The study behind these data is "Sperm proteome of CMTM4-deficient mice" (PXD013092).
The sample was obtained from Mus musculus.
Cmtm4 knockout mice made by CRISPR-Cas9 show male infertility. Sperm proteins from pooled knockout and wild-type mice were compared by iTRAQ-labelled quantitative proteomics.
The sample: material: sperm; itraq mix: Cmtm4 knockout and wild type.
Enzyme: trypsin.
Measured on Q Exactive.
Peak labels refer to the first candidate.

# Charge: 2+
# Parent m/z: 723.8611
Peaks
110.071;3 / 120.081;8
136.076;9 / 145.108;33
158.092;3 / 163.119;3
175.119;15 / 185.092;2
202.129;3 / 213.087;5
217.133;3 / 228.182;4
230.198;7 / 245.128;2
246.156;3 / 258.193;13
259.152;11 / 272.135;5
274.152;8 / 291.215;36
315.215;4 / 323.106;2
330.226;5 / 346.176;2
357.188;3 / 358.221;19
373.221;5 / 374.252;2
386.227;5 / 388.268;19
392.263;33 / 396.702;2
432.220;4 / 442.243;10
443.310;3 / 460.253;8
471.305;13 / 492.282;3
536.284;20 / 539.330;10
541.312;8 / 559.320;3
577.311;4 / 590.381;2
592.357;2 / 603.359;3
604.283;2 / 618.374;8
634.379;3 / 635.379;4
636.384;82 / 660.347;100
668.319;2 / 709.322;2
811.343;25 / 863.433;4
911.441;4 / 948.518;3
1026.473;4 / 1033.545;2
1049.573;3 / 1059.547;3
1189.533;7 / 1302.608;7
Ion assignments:
- y1 +K[iTRAQ4plex], 291.215
- y2 +T, 392.263
- y3 +F, 539.330
- y4 +P, 636.384
- y6 +C[Carbamidomethyl]D, 911.441
- y7 +D, 1026.473
- y8 +Y, 1189.533
- b1 +[iTRAQ4plex]-I, 258.193
- b3 +YD, 536.284
- b5 +C[Carbamidomethyl]D, 811.343
- y2-H2O, 374.252
- y4-H2O, 618.374
- a1, 230.198
- internal-DP-CO, 185.092
- internal-DP, 213.087
- internal-PF-CO, 217.133
- internal-PF, 245.128
- internal-PFT, 346.176
- Imm-F, 120.081
- Imm-Y, 136.076
- cleaved tag, 145.108
Matches:
  [iTRAQ4plex]-IYDC[Carbamidomethyl]DPFTK[iTRAQ4plex]: firm
Molecular formula: C60[13C]6H99N13[15N]2O19S | Monoisotopic mass: 1445.7104 Da | Precursor error: -1.9 ppm | Share of listed intensity explained: 50% | Backbone bonds with an ion: 7 of 8 | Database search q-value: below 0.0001 | Source protein: EF-hand domain-containing family member C2 (Efhc2, Q9D485) | Location: 167-175 | Order not fixed by the main ion series: C4-D5